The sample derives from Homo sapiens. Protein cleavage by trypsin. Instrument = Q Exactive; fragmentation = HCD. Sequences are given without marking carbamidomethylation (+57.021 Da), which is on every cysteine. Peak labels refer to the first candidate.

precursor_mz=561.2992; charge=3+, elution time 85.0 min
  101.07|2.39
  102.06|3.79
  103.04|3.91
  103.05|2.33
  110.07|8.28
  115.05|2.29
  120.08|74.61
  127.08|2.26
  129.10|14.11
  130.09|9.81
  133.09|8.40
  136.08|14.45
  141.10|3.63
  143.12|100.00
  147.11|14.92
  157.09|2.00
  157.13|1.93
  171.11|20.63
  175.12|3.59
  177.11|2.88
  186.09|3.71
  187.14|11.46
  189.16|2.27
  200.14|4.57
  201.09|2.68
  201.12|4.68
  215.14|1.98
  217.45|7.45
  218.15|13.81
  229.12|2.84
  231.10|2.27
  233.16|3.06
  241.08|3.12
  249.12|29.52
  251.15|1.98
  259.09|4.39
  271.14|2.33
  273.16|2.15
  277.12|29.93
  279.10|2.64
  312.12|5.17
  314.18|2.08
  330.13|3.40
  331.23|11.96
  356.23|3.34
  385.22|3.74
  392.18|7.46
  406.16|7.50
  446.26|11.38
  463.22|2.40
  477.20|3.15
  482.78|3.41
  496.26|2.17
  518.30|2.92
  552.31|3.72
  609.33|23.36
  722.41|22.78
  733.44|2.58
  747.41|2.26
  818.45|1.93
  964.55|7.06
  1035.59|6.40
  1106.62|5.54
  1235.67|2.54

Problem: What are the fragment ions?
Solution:
147.11 y1 +K
218.15 y2 +A
331.23 y3 +L
446.26 y4 +D
609.33 y5 +Y
722.41 y6 +L
964.55 y7 +K(gg)
482.78 y7(2+)
1035.59 y8 +A
518.30 y8(2+)
1106.62 y9 +A
1235.67 y10 +E
171.11 b2 +GL
129.10 y1-18
130.09 y1-17
200.14 y2-18
201.12 y2-17
143.12 a2
201.09 internal EA
229.12 internal DL
231.10 internal EE-28
241.08 internal EE-18
249.12 internal FE-28
259.09 internal EE
277.12 internal FE
279.10 internal YD
312.12 internal EEA-18
314.18 internal AK(gg)
330.13 internal EEA
356.23 internal K(gg)L
385.22 internal AAK(gg)
392.18 internal LYD
406.16 internal FEE
463.22 internal YDLA
477.20 internal FEEA
102.06 Imm-E
120.08 Imm-F
136.08 Imm-Y

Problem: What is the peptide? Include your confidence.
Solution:
* GLFEEAAK(gg)LYDLAK, probability 99%

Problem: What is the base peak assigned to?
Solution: What appears at m/z 143.12 is a2, namely the first 2 residues (GL), charge 1+, minus CO.

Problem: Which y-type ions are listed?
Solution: y1, y2, y3, y4, y5, y6, y7, y8, y9 and y10.

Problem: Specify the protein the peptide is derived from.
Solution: Nuclear pore complex protein Nup93 (NUP93, Q8N1F7), residues 620 to 633.